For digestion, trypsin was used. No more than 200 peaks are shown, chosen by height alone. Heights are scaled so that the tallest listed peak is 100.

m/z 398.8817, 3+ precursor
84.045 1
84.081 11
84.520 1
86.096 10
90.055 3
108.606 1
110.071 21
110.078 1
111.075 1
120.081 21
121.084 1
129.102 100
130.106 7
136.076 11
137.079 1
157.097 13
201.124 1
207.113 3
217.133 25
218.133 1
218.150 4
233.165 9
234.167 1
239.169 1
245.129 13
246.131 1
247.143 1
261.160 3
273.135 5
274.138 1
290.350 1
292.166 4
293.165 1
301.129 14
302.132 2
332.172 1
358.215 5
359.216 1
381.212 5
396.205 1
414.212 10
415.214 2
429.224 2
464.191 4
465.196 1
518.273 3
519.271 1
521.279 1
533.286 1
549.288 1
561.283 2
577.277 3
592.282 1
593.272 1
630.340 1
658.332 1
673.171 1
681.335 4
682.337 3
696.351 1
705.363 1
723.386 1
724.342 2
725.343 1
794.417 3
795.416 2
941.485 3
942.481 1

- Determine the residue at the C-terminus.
  Alanine (A).

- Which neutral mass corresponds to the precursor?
  The m/z less the proton mass (1.00728), all multiplied by 3, is 1193.623 Da.

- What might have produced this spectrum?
  - GVPFLYHYKA [near certain, 99%]

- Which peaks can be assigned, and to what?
  129.102 a2
217.133 PF-CO internal
120.081 F immonium
110.071 H immonium
301.129 YH internal
157.097 b2
245.129 PF internal
136.076 Y immonium
84.081 K-NH3 immonium
86.096 L/I immonium
414.212 LYH internal
233.165 FL-CO internal
130.106 a2 13C
273.135 YH-CO internal
358.215 PFL internal
381.212 y3
464.191 YHY internal
292.166 YK internal
681.335 y5
218.150 y2
518.273 y4
794.417 y6
261.160 FL internal
577.277 LYHY internal
90.055 y1
682.337 y5 13C
941.485 y7
302.132 YH internal 13C
795.416 y6 13C
429.224 HYK internal
561.283 FLYH internal
415.214 LYH internal 13C
465.196 YHY internal 13C
658.332 PFLYH internal
942.481 y7 13C
521.279 PFLY internal
519.271 y4 13C
201.124 y2-NH3
274.138 YH-CO internal 13C
359.216 PFL internal 13C
234.167 FL-CO internal 13C
121.084 F immonium 13C
246.131 PF internal 13C
137.079 Y immonium 13C
111.075 H immonium 13C